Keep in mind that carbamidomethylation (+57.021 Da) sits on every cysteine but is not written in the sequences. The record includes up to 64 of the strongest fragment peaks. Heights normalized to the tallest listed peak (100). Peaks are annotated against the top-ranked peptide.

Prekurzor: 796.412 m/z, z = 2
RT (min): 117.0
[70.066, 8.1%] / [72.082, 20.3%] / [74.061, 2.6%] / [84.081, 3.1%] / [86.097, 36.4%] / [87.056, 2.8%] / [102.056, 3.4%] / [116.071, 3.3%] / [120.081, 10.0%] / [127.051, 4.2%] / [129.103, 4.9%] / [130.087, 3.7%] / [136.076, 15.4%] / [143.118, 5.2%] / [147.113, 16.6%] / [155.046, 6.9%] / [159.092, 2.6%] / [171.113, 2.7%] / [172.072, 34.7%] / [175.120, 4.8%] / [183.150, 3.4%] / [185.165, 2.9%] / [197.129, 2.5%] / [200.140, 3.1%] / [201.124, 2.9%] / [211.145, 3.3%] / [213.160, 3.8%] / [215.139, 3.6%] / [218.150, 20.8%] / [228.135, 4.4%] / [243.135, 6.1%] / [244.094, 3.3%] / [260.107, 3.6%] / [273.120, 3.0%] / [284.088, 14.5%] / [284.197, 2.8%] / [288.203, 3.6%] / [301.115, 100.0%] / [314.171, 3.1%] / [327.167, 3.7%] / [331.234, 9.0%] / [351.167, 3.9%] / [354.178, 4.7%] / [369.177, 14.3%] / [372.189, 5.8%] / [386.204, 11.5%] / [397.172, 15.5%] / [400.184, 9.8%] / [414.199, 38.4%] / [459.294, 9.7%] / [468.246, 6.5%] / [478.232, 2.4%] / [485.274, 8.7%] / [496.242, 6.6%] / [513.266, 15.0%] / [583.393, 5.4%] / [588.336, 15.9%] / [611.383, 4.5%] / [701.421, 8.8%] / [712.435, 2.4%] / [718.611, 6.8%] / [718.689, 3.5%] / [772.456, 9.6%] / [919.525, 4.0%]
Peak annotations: b3 301.115, b4 414.199, immonium L/I 86.097, b2 172.072, y2 218.150, immonium V 72.082, y1 147.113, y5 588.336, b4-17 397.172, b5 513.266, b3-17 284.088, a4 386.204, immonium F 120.081, y4 459.294, y7 772.456, y3 331.234, y6 701.421, a5 485.274, b2-17 155.046, b5-17 496.242, internal EI 243.135, y1-18 129.103, y8 919.525, internal IV 213.160, y1-17 130.087, internal EI-28 215.139, internal VC 260.107, immonium E 102.056, internal NE 244.094, immonium K-17 84.081, y2-18 200.140, internal AIE 314.171, a3 273.120, internal IV-28 185.165, y2-17 201.124, immonium N 87.056
Top hit: GNEIVCFAIEQIAK
Reliability: 0.99
Molecular formula: C70H114N18O22S
Calculated mass: 1590.8076 Da
Backbone bonds with an ion: 12 of 13
From protein: L-fuconate dehydratase (CNAG_03599, J9VFH5)
Neutral mass: 1590.809 Da

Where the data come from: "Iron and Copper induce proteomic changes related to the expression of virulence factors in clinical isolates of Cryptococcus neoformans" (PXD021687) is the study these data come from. The origin of the sample is Cryptococcus neoformans VNI. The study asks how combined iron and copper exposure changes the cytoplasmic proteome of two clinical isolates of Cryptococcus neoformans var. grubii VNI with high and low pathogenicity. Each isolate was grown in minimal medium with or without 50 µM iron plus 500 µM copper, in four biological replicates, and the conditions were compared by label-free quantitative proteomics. Sample conditions: strain: clinical isolate 2807 (VNI); material: cytoplasmic protein extract of yeast cells; medium: minimal medium. Enzymatic digestion was performed using trypsin. Instrument | Q Exactive HF.